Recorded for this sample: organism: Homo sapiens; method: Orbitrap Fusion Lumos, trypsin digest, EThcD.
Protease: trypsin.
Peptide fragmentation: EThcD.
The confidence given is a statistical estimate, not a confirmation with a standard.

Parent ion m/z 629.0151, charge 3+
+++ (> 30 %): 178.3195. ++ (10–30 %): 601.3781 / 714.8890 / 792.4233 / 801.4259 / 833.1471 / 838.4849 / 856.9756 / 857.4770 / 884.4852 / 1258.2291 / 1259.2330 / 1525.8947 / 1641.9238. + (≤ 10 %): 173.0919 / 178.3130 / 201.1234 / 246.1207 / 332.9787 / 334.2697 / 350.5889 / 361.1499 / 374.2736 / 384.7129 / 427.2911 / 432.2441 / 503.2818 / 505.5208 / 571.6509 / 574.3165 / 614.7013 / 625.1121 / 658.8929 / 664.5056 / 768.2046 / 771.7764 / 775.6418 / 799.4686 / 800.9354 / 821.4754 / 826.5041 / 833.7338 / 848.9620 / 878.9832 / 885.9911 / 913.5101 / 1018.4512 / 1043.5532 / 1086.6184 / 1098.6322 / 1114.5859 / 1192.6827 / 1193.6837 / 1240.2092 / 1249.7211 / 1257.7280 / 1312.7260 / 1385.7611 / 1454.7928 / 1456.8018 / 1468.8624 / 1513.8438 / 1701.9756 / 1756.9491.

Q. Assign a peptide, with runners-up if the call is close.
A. TAIEAAVVALEAAIKGDDK
Probability: 99%

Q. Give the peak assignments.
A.
856.9756	y17^2
571.6509	y17^3
246.1207	z2
361.1499	z3
801.4259	z8
1043.5532	z10
1114.5859	z11
1312.7260	z13
1454.7928	z15
792.4233	z16^2
848.9620	z17^2
884.4852	z18^2
173.0919	b2
432.2441	c4
503.2818	c5
574.3165	c6
1468.8624	c15
1525.8947	c16
857.4770	y17^2+i